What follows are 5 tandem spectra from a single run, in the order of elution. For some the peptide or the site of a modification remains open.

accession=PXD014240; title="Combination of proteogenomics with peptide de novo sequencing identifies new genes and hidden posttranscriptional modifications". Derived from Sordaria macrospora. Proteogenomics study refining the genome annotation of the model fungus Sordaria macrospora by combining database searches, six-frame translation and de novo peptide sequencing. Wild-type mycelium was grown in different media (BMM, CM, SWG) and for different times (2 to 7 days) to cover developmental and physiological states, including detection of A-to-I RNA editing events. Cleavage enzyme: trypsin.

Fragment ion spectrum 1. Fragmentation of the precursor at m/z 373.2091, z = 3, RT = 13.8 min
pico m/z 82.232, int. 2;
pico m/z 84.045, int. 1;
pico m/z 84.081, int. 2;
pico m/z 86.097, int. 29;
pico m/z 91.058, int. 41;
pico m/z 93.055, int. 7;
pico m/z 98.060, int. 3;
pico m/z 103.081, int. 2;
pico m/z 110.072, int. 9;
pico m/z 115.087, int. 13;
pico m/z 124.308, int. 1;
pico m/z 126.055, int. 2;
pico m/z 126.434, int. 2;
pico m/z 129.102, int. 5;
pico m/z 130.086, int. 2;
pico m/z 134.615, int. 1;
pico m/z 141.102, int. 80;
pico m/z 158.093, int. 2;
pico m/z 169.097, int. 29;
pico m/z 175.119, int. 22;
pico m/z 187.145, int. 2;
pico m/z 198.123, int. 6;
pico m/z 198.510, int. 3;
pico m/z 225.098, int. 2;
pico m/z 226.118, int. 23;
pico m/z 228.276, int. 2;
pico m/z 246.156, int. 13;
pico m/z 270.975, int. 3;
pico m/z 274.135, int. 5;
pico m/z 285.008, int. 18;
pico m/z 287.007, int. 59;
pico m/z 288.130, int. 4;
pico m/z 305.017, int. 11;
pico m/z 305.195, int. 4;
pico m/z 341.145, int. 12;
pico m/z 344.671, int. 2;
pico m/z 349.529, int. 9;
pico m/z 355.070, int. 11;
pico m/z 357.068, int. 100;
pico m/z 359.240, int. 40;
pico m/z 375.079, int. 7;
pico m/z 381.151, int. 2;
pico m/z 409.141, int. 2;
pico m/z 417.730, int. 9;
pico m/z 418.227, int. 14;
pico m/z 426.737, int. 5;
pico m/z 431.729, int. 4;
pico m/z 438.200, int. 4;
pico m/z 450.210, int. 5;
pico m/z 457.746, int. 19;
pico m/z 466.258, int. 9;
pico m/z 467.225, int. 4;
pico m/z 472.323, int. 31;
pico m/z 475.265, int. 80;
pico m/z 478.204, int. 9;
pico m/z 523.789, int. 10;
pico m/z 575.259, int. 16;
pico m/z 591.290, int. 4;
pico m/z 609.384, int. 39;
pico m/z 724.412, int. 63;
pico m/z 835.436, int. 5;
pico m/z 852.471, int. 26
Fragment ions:
y(1)+ +R	175.119
y(2)+ +A	246.156
y(3)+ +L	359.240
y(4)+ +I	472.323
y(5)+ +H	609.384
y(5)++	305.195
y(6)+ +D	724.412
y(7)+ +Q	852.471
y(7)++	426.737
y(8)++ +P	475.265
y(9)++ +P	523.789
y(9)+++	349.529
b(2)+ +AP	169.097
y(1)-NH3+	158.093
y(7)-NH3+	835.436
y(7)-H2O++	417.730
y(7)-NH3++	418.227
y(8)-H2O++	466.258
a(2)+	141.102
PQ-CO internal	198.123
PQ internal	226.118
PQD internal	341.145
QDH internal	381.151
PPQD internal	438.200
PQDH internal	478.204
PPQDH internal	575.259
PQDHI internal	591.290
imm Q-NH3	84.045
imm L/I	86.097
imm H	110.072
Top candidate: APPQDHILAR
Estimated confidence: confident
Not ruled out: n/a
Intensity explained: 64%
Precursor neutral mass: 1116.605 Da

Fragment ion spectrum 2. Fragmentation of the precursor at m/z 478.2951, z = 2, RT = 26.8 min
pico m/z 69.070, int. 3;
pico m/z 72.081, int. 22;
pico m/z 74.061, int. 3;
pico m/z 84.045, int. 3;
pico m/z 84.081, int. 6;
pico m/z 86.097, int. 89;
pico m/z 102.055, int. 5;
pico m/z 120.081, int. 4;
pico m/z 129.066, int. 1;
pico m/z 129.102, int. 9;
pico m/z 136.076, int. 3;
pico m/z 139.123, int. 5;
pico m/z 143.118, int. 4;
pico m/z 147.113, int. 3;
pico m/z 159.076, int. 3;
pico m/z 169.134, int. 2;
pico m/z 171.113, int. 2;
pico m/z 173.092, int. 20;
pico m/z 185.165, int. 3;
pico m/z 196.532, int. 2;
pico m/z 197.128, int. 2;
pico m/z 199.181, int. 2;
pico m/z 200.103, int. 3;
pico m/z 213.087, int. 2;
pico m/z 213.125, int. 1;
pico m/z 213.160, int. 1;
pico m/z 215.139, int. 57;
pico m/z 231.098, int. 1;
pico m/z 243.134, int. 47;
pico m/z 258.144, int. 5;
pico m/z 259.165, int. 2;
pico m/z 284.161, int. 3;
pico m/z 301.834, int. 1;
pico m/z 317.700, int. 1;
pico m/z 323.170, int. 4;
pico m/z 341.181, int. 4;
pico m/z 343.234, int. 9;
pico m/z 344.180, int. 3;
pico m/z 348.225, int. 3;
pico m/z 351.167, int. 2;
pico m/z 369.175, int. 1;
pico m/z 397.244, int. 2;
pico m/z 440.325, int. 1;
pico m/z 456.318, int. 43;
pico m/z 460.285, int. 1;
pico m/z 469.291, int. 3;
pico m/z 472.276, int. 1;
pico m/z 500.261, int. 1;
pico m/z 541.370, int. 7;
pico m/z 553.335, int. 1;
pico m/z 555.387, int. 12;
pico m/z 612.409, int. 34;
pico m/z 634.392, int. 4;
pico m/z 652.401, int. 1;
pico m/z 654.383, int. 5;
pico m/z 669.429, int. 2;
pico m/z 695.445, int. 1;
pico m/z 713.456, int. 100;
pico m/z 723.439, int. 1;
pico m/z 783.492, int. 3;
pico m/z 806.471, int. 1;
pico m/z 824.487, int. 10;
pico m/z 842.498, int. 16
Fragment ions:
y(1)+ +K	147.113
y(4)+ +DPL	472.276
y(6)+ +KL	713.456
y(7)+ +E	842.498
b(2)+ +IE	243.134
y(1)-H2O+	129.102
y(6)-H2O+	695.445
y(6)-H2O++	348.225
y(7)-H2O+	824.487
a(2)+	215.139
a(3)+	343.234
parent-H2O++	469.291
DP internal	213.087
EK internal	258.144
imm E-H2O	84.045
imm K-NH3	84.081
imm L/I	86.097
imm E	102.055
Top candidate: IEKLDPLK
Estimated confidence: fairly confident
Not ruled out: n/a
Intensity explained: 62%
Precursor neutral mass: 954.576 Da

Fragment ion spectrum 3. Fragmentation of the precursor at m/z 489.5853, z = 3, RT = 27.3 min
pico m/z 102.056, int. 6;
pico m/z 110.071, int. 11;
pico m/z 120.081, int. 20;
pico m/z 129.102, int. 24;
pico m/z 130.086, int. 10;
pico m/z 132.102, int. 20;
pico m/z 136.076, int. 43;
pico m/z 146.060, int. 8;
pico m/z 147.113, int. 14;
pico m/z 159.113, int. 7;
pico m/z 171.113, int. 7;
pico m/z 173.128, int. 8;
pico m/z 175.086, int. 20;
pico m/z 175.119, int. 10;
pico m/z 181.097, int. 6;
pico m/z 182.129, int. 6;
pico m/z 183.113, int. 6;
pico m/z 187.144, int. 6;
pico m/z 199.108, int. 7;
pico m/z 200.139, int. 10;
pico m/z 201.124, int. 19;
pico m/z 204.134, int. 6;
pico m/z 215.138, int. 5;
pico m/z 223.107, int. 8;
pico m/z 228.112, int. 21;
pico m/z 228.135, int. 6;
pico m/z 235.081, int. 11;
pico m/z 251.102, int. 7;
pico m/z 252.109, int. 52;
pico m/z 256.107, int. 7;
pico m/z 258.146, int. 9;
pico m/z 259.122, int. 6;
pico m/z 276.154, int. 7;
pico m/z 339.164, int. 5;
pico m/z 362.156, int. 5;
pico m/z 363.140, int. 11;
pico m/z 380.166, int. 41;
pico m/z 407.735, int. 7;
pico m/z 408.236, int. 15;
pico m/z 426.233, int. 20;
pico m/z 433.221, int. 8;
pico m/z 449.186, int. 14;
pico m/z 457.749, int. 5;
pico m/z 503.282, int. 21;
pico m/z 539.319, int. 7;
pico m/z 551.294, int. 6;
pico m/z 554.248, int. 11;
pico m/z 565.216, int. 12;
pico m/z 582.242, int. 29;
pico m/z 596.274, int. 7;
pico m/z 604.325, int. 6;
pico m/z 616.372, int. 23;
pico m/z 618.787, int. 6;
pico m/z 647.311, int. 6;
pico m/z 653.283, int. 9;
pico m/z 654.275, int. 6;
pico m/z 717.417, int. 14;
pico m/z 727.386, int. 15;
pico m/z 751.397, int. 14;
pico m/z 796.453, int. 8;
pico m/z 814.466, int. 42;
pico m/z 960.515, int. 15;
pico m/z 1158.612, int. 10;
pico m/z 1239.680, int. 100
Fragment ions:
y(1)+ +R	175.119
y(3)++ +EG	181.097
b(2)+ +KE	258.146
y(4)-NH3++	223.107
imm E	102.056
imm F	120.081
Top candidate: KETGEVLFTTEGR
Estimated confidence: doubtful
Not ruled out: TKVADFNSQISEK - doubtful
Precursor neutral mass: 1465.734 Da

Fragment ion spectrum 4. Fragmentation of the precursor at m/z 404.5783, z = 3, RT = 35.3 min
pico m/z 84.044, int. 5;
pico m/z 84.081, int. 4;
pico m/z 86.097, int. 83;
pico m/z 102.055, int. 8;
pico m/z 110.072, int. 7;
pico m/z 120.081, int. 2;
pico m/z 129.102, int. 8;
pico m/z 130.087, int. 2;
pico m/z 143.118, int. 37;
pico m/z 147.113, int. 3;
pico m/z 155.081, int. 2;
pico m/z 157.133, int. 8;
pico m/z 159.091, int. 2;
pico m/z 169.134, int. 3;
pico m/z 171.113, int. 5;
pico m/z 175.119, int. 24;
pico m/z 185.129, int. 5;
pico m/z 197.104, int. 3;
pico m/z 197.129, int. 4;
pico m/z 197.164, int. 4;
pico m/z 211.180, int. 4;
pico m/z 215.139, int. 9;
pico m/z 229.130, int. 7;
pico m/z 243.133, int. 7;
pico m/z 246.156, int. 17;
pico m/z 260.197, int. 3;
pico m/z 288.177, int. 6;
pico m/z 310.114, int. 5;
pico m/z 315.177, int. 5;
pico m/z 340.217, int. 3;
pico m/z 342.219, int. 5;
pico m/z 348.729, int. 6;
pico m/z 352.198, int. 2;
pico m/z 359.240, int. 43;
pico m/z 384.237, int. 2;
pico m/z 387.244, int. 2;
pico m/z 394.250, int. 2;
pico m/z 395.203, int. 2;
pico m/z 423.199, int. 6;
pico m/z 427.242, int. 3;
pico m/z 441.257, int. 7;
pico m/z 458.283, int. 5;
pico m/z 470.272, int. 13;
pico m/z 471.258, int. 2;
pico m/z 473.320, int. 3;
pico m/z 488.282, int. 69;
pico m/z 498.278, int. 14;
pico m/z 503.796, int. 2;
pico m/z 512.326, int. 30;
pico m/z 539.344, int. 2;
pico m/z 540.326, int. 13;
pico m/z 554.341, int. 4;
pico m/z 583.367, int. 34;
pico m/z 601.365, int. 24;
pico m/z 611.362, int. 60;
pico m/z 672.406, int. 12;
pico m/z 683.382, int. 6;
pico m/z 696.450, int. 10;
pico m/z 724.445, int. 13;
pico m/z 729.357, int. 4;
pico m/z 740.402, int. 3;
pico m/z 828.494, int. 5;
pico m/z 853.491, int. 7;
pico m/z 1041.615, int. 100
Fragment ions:
y(1)+ +R	175.119
y(2)+ +A	246.156
y(3)+ +L	359.240
y(4)+ +E	488.282
y(5)+ +L	601.365
y(6)+ +A	672.406
y(8)+ +GV	828.494
y(10)+ +GR	1041.615
b(2)+ +GI	171.113
b(4)+ +GR	384.237
b(5)+ +G	441.257
b(6)+ +V	540.326
b(7)+ +A	611.362
b(8)+ +L	724.445
b(9)+ +E	853.491
y(2)-NH3+	229.130
y(4)-H2O+	470.272
y(4)-NH3+	471.258
a(2)+	143.118
a(7)+	583.367
a(8)+	696.450
AL-CO internal	157.133
AL internal	185.129
LE-CO internal	215.139
LE internal	243.133
imm E-H2O	84.044
imm L/I	86.097
imm E	102.055
Top candidate: GIGRGVALELAR
Estimated confidence: confident
Not ruled out: n/a
Intensity explained: 79%
Precursor neutral mass: 1210.713 Da

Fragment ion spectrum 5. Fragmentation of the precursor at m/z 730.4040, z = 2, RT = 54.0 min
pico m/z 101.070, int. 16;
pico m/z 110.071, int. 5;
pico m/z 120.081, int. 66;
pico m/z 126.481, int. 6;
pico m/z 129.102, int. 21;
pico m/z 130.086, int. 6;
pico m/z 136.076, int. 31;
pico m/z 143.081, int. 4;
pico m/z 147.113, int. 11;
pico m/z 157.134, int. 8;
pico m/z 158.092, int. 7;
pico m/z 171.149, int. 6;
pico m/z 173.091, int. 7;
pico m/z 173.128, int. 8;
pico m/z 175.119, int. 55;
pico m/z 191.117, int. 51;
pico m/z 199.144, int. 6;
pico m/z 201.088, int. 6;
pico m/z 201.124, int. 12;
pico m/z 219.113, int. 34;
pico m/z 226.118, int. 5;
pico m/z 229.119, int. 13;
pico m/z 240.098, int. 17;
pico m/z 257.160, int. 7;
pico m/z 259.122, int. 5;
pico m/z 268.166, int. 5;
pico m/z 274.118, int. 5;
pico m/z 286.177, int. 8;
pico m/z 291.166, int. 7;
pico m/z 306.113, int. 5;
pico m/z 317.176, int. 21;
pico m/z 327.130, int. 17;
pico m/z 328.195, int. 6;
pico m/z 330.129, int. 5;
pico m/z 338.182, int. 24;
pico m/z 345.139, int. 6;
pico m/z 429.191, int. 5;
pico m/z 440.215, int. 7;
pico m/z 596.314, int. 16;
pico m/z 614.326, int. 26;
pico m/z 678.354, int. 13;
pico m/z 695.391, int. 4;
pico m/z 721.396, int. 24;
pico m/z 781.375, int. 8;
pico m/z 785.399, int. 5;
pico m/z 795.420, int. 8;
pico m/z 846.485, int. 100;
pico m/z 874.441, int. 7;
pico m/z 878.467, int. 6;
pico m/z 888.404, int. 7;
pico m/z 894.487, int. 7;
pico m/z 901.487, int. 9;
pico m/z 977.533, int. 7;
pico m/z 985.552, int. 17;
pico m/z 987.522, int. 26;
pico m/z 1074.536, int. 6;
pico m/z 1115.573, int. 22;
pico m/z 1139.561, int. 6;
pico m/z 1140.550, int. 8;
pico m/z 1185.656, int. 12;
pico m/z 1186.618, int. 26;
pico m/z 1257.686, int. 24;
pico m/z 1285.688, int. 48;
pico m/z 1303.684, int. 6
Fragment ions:
y(1)+ +R	175.119
y(7)+	846.485
b(3)+ +(ac)-SQS	345.139
b(5)+ +LR	614.326
b(7)+ +PY	874.441
b(8)+ +L	987.522
b(9)+ +Q	1115.573
b(10)+ +A	1186.618
b(11)+ +V	1285.688
y(1)-NH3+	158.092
y(2)-NH3+	257.160
y(3)-NH3+	328.195
y(8)-NH3+	985.552
b(2)-H2O+	240.098
b(3)-H2O+	327.130
b(4)-H2O+	440.215
b(5)-H2O+	596.314
a(11)+	1257.686
parent-H2O++	721.396
SL-CO internal	173.128
SL internal	201.124
imm Q	101.070
imm Y	136.076
Top candidate: (ac)-SQSLRPYLQAVR
Estimated confidence: confident
Not ruled out: n/a
Intensity explained: 54%
Precursor neutral mass: 1458.793 Da